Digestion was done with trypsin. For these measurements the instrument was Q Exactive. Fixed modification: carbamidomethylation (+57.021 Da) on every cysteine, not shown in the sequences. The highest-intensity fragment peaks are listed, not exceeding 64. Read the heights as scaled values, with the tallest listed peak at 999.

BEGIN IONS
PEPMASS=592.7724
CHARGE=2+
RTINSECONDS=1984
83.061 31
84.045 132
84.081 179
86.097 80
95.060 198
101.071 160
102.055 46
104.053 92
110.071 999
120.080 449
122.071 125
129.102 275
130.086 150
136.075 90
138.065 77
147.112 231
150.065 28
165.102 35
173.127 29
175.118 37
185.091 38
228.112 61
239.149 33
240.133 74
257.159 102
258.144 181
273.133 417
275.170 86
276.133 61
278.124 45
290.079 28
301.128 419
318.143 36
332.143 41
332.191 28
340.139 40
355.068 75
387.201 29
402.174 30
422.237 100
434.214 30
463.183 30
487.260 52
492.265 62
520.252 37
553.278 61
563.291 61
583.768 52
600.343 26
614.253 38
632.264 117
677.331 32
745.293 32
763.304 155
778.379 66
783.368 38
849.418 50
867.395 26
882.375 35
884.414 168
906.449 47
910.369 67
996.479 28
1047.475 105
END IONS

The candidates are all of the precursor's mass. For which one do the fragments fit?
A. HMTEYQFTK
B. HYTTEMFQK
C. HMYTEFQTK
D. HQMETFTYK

Option B: HYTTEMFQK. Number of matched b and y ions: 2 for A, 12 for B, 2 for C and 2 for D.

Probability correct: 99%
Marked peaks: immonium E-H2O 84.045, immonium K-NH3 84.081, immonium Q 101.071, immonium E 102.055, immonium M 104.053, immonium H 110.071, immonium F 120.080, y1-H2O 129.102, y1-NH3 130.086, immonium Y 136.075, y1 147.112, y2-H2O 257.159, y2-NH3 258.144, a2 273.133, y2 275.170, int. FQ 276.133, b2 301.128, int. TTE 332.143, b3 402.174, y3 422.237, int. TTEM 463.183, y4 553.278, parent-H2O(2+) 583.768, b5-H2O 614.253, b5 632.264, b6-H2O 745.293, b6 763.304, y6 783.368, y7-NH3 867.395, a7 882.375, y7 884.414, b7 910.369, y8 1047.475